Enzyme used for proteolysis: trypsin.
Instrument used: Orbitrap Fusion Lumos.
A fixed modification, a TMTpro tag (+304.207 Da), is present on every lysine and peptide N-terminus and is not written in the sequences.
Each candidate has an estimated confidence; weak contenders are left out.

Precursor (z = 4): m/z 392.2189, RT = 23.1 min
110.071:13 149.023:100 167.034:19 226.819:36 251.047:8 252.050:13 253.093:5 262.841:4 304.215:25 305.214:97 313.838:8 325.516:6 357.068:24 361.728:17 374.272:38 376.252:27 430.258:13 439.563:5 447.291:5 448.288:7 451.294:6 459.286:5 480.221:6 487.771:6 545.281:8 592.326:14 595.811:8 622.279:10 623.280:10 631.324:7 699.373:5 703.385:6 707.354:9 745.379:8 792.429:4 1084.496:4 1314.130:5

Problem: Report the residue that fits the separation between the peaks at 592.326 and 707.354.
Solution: A residue mass of 115.027, that of aspartate (D), matches the observed gap of 115.028.

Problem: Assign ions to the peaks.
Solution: y(2)++ +KR at 304.215, y(3)++ +N(+0.98) at 361.728, y(4)++ +H at 430.258, y(5)++ +D at 487.771, y(5)+++ at 325.516, y(6)++ +D at 545.281, y(7)++ +T at 595.811, b(1) +A at 376.252, b(3) +TD at 592.326, b(4) +D at 707.354, b(6)++ +HN(+0.98) at 480.221, b(2)-H2O at 459.286, Imm-H at 110.071, cleaved tag at 305.214

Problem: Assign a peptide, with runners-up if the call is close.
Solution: ATDDHN(+0.98)KR
Reliability: very high

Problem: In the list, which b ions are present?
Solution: b1, b3, b4 and b6.

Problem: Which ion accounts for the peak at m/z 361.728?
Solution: m/z 361.728 is labelled y(3)++, which refers to the last 3 residues (NKR), charge 2+.

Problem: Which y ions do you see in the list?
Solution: y2, y3, y4, y5, y6 and y7.